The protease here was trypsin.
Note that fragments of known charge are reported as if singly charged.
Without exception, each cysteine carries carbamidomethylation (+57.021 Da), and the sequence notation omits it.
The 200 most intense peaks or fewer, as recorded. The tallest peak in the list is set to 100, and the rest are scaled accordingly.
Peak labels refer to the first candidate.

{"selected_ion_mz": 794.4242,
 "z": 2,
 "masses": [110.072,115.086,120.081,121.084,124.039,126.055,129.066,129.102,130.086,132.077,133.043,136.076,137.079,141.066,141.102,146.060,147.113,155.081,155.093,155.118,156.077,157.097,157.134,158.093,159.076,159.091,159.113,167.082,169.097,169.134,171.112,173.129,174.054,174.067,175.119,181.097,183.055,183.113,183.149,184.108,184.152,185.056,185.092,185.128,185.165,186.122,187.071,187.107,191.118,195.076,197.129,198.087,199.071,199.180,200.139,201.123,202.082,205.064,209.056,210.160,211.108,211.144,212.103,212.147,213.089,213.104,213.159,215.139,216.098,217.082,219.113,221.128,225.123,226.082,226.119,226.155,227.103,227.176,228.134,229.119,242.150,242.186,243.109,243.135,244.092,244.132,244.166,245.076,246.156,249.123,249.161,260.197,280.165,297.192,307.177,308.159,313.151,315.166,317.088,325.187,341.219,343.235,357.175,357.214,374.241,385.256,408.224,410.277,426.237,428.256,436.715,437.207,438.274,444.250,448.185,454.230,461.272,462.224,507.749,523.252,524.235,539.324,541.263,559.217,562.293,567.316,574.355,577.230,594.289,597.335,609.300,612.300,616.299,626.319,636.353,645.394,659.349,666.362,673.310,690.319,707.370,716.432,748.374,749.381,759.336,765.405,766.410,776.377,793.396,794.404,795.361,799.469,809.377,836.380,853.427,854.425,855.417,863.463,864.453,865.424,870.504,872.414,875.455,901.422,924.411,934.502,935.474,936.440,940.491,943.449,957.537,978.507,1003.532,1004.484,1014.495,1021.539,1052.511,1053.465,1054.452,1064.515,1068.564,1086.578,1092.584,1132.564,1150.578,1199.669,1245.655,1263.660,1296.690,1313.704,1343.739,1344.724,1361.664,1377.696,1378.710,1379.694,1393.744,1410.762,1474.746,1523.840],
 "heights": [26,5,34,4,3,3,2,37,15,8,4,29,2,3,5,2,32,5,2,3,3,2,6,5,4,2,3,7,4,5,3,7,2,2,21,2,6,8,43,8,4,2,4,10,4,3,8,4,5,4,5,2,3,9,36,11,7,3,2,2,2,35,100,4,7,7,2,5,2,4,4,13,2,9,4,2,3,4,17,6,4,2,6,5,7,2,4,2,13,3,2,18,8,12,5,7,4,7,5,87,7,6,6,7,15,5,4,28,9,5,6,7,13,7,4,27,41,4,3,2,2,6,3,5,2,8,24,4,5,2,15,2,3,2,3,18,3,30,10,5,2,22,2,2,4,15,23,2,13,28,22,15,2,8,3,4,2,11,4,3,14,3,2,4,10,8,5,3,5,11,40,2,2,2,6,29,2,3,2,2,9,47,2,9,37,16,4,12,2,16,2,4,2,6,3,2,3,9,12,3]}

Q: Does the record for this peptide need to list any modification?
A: Yes, report oxidation on M8.

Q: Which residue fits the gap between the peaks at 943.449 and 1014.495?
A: Here the gap is 71.046, a match for alanine (A) with its residue mass of 71.037.

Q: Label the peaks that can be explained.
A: 129.102 = y1-H2O; 130.086 = y1-NH3; 147.113 = y1; 183.149 = a2; 184.152 = a2+i; 211.144 = b2; 212.147 = b2+i; 242.186 = y2-H2O; 260.197 = y2; 297.192 = a3; 307.177 = b3-H2O; 308.159 = b3-NH3; 315.166 = internal LSN; 325.187 = b3; 357.175 = internal NIE; 357.214 = y3-NH3; 374.241 = y3; 410.277 = a4; 438.274 = b4; 444.250 = y4-NH3; 454.230 = internal PNIE; 461.272 = y4; 541.263 = internal PNIES; 567.316 = b5; 574.355 = y5; 612.300 = internal PNIESA; 645.394 = y6; 707.370 = b7-H2O; 716.432 = y7; 799.469 = y8-CH4SO; 863.463 = y8; 870.504 = y9-CH4SO; 872.414 = b8; 934.502 = y9; 943.449 = b9; 957.537 = y10-CH4SO; 1003.532 = y10-H2O; 1014.495 = b10; 1021.539 = y10; 1086.578 = y11-CH4SO; 1132.564 = y11-H2O; 1150.578 = y11; 1199.669 = y12-CH4SO; 1245.655 = y12-H2O; 1263.660 = y12; 1313.704 = y13-CH4SO; 1377.696 = y13; 1378.710 = y13+i; 1410.762 = y14-CH4SO; 1474.746 = y14

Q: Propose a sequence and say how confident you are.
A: LPNIESAM[+15.9949]AALSNLK, 99%

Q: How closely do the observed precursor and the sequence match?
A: Since the calculated m/z is 794.4242, the error works out to 0.0 ppm.

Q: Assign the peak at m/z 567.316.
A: m/z 567.316 represents b5, namely the first 5 residues (LPNIE), charge 1+.

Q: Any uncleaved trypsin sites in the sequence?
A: No site was missed.